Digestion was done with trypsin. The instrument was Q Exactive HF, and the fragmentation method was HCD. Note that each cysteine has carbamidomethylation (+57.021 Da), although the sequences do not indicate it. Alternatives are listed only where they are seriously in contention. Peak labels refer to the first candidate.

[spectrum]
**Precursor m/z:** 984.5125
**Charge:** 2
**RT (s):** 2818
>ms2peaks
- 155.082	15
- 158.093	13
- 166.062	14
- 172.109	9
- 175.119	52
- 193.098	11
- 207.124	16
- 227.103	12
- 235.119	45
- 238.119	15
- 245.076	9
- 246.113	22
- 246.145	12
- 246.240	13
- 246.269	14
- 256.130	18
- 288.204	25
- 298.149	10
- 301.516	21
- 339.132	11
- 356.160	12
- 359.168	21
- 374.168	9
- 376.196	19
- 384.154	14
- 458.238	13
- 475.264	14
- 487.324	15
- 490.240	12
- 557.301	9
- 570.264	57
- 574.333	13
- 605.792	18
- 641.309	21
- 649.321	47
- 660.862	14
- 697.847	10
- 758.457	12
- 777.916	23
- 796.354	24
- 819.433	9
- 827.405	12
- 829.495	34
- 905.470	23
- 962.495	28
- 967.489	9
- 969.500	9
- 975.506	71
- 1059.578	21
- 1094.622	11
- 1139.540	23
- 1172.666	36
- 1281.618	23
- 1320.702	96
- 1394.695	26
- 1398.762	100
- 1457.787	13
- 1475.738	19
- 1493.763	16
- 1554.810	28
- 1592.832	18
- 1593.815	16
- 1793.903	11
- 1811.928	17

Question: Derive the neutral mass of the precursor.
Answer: Applying (m/z − 1.00728) × 2 yields 1967.010 Da.

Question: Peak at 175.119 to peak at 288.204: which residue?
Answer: They sit 113.085 apart, and that matches leucine or isoleucine (L/I) (residue mass 113.084).

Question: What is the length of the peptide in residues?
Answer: A total of 17 residues.

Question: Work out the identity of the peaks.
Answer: [(1320.70, "y10"), (975.51, "p-H2O(2+)"), (175.12, "y1"), (1554.81, "y12"), (288.20, "y2"), (905.47, "y15(2+)"), (777.92, "y12(2+)"), (256.13, "b3"), (238.12, "b3-H2O"), (660.86, "y10(2+)"), (158.09, "y1-NH3"), (1457.79, "y11"), (490.24, "int. PGTPH"), (1793.90, "b16"), (1094.62, "y8"), (819.43, "y13-H2O(2+)")]

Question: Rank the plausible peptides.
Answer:
1) SAPGTPHPEWQILHELR | 99%

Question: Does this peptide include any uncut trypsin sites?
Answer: No missed cleavages.

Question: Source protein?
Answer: SUKH-4 family immunity protein (OGH68_14425, A0ABY6I9A0), residues 631 to 647.

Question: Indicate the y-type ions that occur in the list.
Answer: y1, y2, y8, y10, y11, y12 and y15.

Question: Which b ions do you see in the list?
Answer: b3 and b16.